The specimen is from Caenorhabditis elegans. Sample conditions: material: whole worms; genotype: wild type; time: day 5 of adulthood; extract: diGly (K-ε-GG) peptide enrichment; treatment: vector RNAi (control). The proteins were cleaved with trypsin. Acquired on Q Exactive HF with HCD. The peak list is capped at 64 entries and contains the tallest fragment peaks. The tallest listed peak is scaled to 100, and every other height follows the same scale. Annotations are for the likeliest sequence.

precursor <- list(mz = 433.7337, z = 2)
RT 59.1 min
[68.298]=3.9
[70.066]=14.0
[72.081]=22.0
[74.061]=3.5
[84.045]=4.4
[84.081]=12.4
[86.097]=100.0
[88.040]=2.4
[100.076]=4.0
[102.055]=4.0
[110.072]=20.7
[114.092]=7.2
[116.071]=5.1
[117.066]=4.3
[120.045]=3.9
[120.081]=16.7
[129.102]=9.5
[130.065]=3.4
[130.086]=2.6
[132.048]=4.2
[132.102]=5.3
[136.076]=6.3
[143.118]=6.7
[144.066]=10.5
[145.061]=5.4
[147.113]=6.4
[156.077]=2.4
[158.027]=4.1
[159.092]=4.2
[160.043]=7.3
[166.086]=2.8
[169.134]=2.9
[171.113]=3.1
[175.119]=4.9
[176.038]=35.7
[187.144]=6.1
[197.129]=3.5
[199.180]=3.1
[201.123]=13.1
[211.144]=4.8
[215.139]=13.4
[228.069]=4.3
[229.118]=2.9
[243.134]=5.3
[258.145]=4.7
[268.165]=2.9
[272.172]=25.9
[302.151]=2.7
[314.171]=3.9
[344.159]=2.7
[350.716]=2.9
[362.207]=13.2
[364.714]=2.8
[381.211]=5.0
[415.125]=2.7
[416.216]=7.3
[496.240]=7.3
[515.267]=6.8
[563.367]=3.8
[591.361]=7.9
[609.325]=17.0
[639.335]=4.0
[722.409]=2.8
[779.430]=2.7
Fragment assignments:
m/z 147.113: y1
m/z 381.211: y3
m/z 496.240: y4
m/z 609.325: y5
m/z 722.409: y6
m/z 779.430: y7
m/z 145.061: b2
m/z 258.145: b3
m/z 129.102: y1-H2O
m/z 130.086: y1-NH3
m/z 117.066: a2
m/z 84.081: K-NH3 immonium
m/z 86.097: L/I immonium
m/z 88.040: D immonium
m/z 120.081: F immonium
Assignment: SGILDSFK
Posterior probability: 90%
PTMs: none
Monoisotopic mass: 865.4545 Da
Error: -1.9 ppm
Share of listed intensity explained: 37%
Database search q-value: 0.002
Neutral mass: 865.453 Da
Peptide ends: one end was not made by the enzyme